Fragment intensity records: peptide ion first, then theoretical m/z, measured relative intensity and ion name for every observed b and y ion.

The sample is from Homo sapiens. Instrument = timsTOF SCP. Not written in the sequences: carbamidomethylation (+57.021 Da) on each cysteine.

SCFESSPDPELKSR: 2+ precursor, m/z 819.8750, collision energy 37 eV
248.070 93 b2
262.151 56 y2
390.246 56 y3
395.138 63 b3
503.330 62 y4
524.181 44 b4
611.213 46 b5
698.245 53 b6
729.425 100 y6
844.452 51 y7
910.325 48 b8
941.505 10 y8
1115.569 22 y10
1244.612 31 y11

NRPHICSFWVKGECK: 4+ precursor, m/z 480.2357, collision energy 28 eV
253.135 48 b4 2+
271.151 43 b2
307.143 60 y2
309.677 42 b5 2+
311.155 36 y5 2+
360.689 48 y6 2+
368.204 46 b3
389.693 15 b6 2+
433.208 50 b7 2+
436.186 29 y3
493.208 11 y4
505.263 100 b4
506.743 34 b8 2+
618.347 41 b5
621.302 71 y5
649.317 39 b10 2+
650.794 34 y10 2+
707.336 31 y11 2+
720.371 43 y6
778.378 10 b6
865.410 15 b7
1140.551 22 y9

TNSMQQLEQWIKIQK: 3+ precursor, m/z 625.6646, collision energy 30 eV
388.255 47 y3
434.170 61 b4
516.350 100 y4
629.434 39 y5
657.382 38 y10 2+
690.288 48 b6
721.412 63 y11 2+
815.514 81 y6
830.448 40 y13 2+